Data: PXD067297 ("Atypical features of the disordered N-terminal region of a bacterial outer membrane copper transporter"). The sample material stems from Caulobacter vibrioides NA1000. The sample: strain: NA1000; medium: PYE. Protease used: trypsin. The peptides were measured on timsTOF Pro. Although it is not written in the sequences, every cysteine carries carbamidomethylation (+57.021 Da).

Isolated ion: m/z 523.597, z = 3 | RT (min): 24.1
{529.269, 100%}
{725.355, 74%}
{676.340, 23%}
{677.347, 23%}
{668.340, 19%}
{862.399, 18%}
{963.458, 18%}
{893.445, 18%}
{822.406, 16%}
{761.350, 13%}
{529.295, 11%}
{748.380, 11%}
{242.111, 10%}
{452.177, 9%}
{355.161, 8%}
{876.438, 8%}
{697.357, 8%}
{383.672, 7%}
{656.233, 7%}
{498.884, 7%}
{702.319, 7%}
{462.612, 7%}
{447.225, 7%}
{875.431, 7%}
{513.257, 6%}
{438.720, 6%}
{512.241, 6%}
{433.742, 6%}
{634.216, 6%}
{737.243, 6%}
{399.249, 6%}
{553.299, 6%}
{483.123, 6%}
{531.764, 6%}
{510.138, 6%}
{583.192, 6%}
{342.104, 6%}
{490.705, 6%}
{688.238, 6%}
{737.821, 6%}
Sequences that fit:
* GRPIEDGPAFPQER: highly likely, 90%
Bonds covered: 5 of 13; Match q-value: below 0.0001; Protein match: 3-mercaptopyruvate sulfurtransferase (CCNA_01492, A0A0H3C879); Residues: 131-144; Observed mass: 1567.769 Da; Specificity: one end was not made by the enzyme; Stretches of unproven order: G1-D6, P11-R14
Explained peaks:
| m/z | ion |
|---|---|
| 529.269 | y(4) |
| 676.340 | y(5) |
| 668.340 | b(6) |
| 725.355 | b(7) |
| 822.406 | b(8) |
| 893.445 | b(9) |
| 447.225 | b(9)²⁺ |
| 512.241 | y(4)-NH3 |
| 875.431 | b(9)-H2O |
| 697.357 | a(7) |
| 355.161 | internal PQE |